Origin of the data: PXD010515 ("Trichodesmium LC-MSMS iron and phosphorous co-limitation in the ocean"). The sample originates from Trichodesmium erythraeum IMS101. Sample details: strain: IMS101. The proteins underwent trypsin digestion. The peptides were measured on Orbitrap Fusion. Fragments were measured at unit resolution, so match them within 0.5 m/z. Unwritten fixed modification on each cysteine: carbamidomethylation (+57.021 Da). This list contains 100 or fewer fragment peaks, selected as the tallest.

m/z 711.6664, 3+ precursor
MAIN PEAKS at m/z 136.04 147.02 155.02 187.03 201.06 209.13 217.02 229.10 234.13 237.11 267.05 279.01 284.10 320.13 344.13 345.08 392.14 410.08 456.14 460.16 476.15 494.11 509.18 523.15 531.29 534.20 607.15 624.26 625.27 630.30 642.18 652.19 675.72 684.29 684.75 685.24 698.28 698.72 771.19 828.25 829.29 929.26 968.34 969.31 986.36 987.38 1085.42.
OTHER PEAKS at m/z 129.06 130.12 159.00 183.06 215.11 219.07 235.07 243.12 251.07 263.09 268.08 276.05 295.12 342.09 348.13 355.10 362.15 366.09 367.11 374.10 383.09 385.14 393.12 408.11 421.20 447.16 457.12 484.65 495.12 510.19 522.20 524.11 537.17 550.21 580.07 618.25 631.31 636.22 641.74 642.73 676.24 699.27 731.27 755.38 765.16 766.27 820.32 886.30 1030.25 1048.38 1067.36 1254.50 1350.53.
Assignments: 129.06 (y1-H2O+); 136.04 (imm(Y)); 147.02 (y1+); 201.06 (a2+); 229.10 (b2+); 234.13 (y2+); 344.13 (y3-H2O+); 362.15 (y3+); 374.10 (b3-H2O+); 392.14 (b3+); 393.12 (b3+ M+1); 494.11 (y9++); 509.18 (y4+); 510.19 (y4+ M+1); 523.15 (b4+); 524.11 (b4+ M+1); 618.25 (b5-H2O+); 624.26 (y5+); 625.27 (y5+ M+1); 636.22 (b5+ or y12++); 684.75 (y13++); 755.38 (b14++); 771.19 (y6+); 828.25 (y7+); 829.29 (y7+ M+1); 886.30 (b16++); 929.26 (y8+); 986.36 (y9+); 987.38 (y9+ M+1); 1048.38 (b9+); 1085.42 (y10+); 1254.50 (y12-NH3+); 1350.53 (y13-H2O+)
Match: IDYMIEPGEVGTGFDFQSK (99%)
Elemental formula: C96H141N21O32S | Calculated monoisotopic mass: 2131.9772 Da | Cleavages seen: 14 of 18 | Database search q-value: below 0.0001 | Protein's organism: Trichodesmium erythraeum | Precursor neutral mass: 2131.977 Da | Residues the ladder does not order: I1-D2, I5-E6, P7-E9